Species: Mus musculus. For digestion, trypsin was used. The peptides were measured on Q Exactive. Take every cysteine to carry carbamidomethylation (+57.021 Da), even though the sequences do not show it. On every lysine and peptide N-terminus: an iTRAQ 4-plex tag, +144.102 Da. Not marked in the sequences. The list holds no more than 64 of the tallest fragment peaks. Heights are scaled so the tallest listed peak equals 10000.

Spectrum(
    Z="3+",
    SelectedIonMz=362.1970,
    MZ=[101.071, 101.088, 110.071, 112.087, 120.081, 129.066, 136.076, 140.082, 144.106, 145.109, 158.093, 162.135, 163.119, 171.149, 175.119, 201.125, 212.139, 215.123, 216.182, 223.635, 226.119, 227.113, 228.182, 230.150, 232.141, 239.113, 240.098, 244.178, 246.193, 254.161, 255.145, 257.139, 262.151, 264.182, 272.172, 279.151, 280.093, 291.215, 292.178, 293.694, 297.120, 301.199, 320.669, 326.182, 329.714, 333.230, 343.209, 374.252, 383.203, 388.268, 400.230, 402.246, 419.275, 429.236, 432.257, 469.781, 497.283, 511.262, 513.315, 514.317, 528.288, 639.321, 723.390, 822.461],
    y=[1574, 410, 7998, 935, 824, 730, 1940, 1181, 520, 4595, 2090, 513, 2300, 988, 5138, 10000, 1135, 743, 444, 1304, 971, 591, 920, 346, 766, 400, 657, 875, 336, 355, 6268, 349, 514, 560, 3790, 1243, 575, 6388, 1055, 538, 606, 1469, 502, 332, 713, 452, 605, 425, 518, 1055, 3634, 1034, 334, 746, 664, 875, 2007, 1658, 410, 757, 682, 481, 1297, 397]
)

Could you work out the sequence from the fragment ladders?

The 3+ precursor at m/z 362.1970 corresponds to a neutral mass of 1083.569 Da.

y ladder from the C-terminus, baseline water + proton = 19.018:
y1 175.119: +156.101 = R
y2 272.172: +97.053 = P
y3 343.209: +71.037 = A
y4 400.230: +57.021 = G
y5 528.288: +128.058 = Q
Last y -> MH+ (whole peptide): 556.29 = an unassigned stretch

b series, reading in from the N-terminus, initial value a proton (1.007):
b1 292.178: +291.171 = F with the terminal +144.10
b2 429.236: +137.058 = H

Given the precursor mass, the b ion at 429.236 and the y ion at 528.288 break bonds that are 128.06 apart: Q

The sequence assigned to this spectrum is FHQQGAPR, and its computed mass is 1083.570 Da.

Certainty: 99%
Ion assignments: 110.071 imm H; 255.145 y2-NH3; 175.119 y1; 145.109 cleaved tag; 272.172 y2; 400.230 y4; 158.093 y1-NH3; 511.262 y5-NH3; 101.071 imm Q; 279.151 b3²⁺; 292.178 b1; 226.119 internal GAP; 112.087 imm R-NH3; 120.081 imm F; 429.236 b2; 215.123 b2²⁺; 129.066 internal GA; 528.288 y5; 343.209 y3; 264.182 a1; 383.203 y4-NH3; 639.321 y6-NH3; 254.161 y2-H2O; 326.182 y3-NH3